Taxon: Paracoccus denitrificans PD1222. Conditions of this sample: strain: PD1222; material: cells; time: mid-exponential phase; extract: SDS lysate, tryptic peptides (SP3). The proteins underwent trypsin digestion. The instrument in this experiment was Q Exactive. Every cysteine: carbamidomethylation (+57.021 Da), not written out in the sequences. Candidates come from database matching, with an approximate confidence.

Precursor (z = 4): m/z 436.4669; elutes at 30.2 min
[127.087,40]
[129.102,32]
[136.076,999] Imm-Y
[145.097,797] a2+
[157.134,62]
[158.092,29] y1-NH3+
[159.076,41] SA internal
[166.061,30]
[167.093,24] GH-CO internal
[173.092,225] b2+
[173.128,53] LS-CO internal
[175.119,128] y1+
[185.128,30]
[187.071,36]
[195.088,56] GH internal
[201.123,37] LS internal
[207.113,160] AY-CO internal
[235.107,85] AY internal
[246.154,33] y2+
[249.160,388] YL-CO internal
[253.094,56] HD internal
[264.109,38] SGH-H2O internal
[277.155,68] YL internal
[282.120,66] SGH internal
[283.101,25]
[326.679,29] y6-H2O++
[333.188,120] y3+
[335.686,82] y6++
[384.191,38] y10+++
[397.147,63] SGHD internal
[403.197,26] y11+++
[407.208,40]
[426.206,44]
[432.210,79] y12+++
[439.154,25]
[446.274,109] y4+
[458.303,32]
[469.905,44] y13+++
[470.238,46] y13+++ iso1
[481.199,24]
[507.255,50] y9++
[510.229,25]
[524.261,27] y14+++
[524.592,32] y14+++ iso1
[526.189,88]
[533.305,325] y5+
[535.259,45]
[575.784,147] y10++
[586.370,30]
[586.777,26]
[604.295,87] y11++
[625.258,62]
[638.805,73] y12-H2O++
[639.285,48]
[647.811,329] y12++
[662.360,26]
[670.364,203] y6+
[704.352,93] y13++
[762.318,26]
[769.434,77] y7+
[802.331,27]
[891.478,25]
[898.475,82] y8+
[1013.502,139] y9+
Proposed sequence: TAYLSGHDEVHSLSAR
P(correct): 99%
Modified residues: none
Formula: C74H115N23O26
Mass error: +0.1 ppm
Cleavages seen: 14 of 15
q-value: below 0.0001
Protein: Carboxynorspermidine dehydrogenase (Pden_2955, A1B695)
Position in protein: 231-246
Neutral mass: 1741.838 Da